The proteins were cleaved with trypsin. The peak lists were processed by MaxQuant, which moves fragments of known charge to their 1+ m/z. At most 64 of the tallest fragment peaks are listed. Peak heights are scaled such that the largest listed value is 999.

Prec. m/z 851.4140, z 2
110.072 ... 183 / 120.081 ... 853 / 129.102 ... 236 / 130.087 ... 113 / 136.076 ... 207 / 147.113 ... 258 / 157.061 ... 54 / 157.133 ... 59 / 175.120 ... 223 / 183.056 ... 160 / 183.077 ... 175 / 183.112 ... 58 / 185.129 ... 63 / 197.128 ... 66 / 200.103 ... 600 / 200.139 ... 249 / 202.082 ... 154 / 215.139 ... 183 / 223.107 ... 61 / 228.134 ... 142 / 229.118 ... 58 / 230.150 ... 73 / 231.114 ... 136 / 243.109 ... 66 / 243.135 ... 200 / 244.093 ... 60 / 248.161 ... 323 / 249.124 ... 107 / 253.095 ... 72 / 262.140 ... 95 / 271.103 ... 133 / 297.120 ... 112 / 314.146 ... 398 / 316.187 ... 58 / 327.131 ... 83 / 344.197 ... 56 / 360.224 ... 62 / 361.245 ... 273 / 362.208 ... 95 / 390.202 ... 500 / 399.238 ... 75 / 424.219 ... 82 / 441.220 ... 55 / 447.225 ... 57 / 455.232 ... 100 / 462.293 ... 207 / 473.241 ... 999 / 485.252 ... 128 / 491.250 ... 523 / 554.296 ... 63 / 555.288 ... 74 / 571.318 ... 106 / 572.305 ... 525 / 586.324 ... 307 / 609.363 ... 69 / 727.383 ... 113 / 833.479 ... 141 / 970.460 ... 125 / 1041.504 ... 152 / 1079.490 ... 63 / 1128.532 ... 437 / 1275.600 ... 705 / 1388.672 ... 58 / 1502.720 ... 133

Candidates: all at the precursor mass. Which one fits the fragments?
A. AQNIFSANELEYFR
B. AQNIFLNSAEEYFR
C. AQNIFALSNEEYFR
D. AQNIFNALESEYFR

A, which is AQNIFSANELEYFR.

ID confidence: 99%
Identified fragments:
175.120,y1 +R
485.252,y3 +YF
727.383,y5 +LE
970.460,y7 +NE
1041.504,y8 +A
1128.532,y9 +S
1275.600,y10 +F
1388.672,y11 +I
1502.720,y12 +N
200.103,b2 +AQ
314.146,b3 +N
183.077,b2-17
297.120,b3-17
120.081,immonium F
136.076,immonium Y